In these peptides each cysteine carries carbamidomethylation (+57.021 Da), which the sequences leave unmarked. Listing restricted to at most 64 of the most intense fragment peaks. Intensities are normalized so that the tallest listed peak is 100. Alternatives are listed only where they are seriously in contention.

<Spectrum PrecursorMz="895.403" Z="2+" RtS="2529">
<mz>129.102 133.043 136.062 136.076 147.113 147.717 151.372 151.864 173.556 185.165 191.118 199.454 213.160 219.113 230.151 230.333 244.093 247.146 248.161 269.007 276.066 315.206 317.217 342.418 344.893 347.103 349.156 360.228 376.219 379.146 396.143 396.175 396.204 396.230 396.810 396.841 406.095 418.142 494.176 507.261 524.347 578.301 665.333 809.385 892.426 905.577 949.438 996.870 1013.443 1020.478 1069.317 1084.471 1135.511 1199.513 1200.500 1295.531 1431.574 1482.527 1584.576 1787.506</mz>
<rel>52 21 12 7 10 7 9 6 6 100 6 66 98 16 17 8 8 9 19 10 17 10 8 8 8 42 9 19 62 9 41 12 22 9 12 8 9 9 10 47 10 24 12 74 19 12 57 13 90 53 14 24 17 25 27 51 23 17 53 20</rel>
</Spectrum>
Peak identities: 147.113 = y(1) +K, 248.161 = y(2) +T, 376.219 = y(4) +GA, 507.261 = y(5) +M, 578.301 = y(6) +A, 665.333 = y(7) +S, 809.385 = y(9) +GS, 1013.443 = y(11) +GM(+15.99), 1084.471 = y(12) +A, 1199.513 = y(13) +D, 213.160 = b(2) +IV, 360.228 = b(3) +F, 129.102 = y(1)-H2O, 230.151 = y(2)-H2O, 892.426 = y(10)-CH4SO, 949.438 = y(11)-CH4SO, 1020.478 = y(12)-CH4SO, 1135.511 = y(13)-CH4SO, 1295.531 = y(14)-CH4SO, 185.165 = a(2), 191.118 = FA-CO internal, 219.113 = FA internal, 244.093 = DAG internal, 247.146 = VF internal, 276.066 = CD internal, 347.103 = ACD internal, 379.146 = FAC internal, 418.142 = ACDA internal, 133.043 = immonium C(cam)
Putative peptide: IVFACDAGM(+15.99)GSSAMGATK
Estimated confidence: 0.99
Modified residues: oxidation on M9 | Monoisotopic mass: 1788.7845 Da | Share of listed intensity explained: 67% | Backbone bonds with an ion: 12 of 17 | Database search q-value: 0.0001 | Protein: PTS system mannitol-specific EIICBA component (mtlA, A0A0B7H307) | Location: 367-384 | Neutral mass: 1788.791 Da | Order not fixed by the main ion series: I1-V2, A4-C5, G8-M9, G10-S11, G15-A16

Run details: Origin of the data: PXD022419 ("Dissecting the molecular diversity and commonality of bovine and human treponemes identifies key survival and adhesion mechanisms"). Sample conditions: organism: Treponema phagedenis; material: cell pellet. Digestion: trypsin. Acquisition was done on Q Exactive.